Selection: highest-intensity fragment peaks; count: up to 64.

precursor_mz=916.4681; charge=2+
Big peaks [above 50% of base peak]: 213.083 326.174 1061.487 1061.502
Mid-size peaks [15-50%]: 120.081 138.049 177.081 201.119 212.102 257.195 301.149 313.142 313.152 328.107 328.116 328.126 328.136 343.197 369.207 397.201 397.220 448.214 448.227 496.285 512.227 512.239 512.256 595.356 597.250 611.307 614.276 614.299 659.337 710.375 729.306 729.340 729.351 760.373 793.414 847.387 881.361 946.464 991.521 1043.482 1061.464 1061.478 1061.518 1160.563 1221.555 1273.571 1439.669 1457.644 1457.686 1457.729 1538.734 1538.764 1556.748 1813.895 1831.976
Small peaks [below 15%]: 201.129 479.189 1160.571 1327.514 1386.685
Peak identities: 1061.487 = b_10, 326.174 = int PDL, 177.081 = y_2, 614.276 = int PNTSVD, 448.214 = b_4, 328.116 = int DPD, 1538.734 = b_15-H2O, 1273.571 = b_12, 1439.669 = b_14-H2O, 729.351 = b_14++, 313.152 = int PNT, 120.081 = imm(F), 1556.748 = b_15, 1457.686 = b_14, 659.337 = b_6, 301.149 = int GKD, 946.464 = b_9, 847.387 = b_8, 760.373 = b_7, 1043.482 = b_10-H2O, 1386.685 = b_13
First choice: FGKDPNTSVDPDLAVVTG - near certain
Modifications: none
Elemental formula: C80H126N20O29
Theoretical neutral mass: 1830.9000 Da
Precursor mass error: +11.8 ppm
Intensity explained: 34%
Bond coverage: 11 of 17
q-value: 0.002
Species: Homo sapiens
Residues whose order the peaks leave open: F1-D4, P5-N6, P11-D12, T17-G18

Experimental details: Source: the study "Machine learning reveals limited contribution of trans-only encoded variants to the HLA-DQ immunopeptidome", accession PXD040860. The sample was prepared from Homo sapiens. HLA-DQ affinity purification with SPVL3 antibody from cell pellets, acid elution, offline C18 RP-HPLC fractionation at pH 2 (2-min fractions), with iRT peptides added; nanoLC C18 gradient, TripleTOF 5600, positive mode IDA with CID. Recorded for this sample: run type: fraction series; strain: IHW09060; material: HLA-homozygous B lymphoblastoid cells; medium: RPMI with 15% fetal bovine serum and sodium pyruvate; extract: HLA-DQ-bound peptides (SPVL3 antibody affinity eluate); fraction: RP-HPLC fraction 21. There was no protease digestion in this experiment. Run on TripleTOF 5600.